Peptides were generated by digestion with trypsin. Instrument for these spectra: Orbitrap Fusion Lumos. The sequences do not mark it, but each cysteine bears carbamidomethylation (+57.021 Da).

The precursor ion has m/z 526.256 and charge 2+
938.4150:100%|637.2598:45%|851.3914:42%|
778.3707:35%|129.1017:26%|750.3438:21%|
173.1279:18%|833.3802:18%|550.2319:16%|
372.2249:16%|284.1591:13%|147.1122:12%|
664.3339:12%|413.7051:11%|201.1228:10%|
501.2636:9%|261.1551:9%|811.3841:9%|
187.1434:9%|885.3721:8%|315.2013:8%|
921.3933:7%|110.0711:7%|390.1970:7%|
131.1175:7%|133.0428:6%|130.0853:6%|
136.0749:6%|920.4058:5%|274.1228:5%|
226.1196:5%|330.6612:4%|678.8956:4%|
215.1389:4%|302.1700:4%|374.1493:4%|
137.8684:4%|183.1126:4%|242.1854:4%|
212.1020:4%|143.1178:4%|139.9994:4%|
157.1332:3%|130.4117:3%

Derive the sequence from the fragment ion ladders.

Precursor (2+) at m/z 526.256: neutral mass 1050.497 Da.

Here is the y series, read from the C-terminus and starting from water plus a proton (19.018):
y1 147.1122: +128.0944 = K
y2 261.1551: +114.0429 = N
y3 390.1970: +129.0419 = E
y4 550.2319: +160.0349 = C(+57.02)
y5 637.2598: +87.0279 = S
y6 750.3438: +113.0840 = L/I
y7 851.3914: +101.0476 = T
y8 938.4150: +87.0236 = S
The gap from the last y ion to the whole peptide (MH+) is 113.09, which corresponds to L/I

We read the b series from the N-terminus, starting from a proton (1.007):
b2 201.1228: +200.1155 = possibly L/I + S, or T + V (order not shown)
b3 302.1700: +101.0472 = T

The peptide ISTLSCENK is the match, with a theoretical mass of 1050.502 Da. The steps do not tell L from I, so the letters chosen there are not shown by the ladders.

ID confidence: 99%
Fragment ions: 147.1122 (y1) | 261.1551 (y2) | 390.1970 (y3) | 550.2319 (y4) | 637.2598 (y5) | 750.3438 (y6) | 851.3914 (y7) | 938.4150 (y8) | 201.1228 (b2) | 302.1700 (b3) | 129.1017 (y1-H2O) | 130.0853 (y1-NH3) | 833.3802 (y7-H2O) | 920.4058 (y8-H2O) | 921.3933 (y8-NH3) | 183.1126 (b2-H2O) | 284.1591 (b3-H2O) | 173.1279 (a2) | 187.1434 (internal-TL-CO) | 215.1389 (internal-TL) | 133.0428 (imm. C(cam))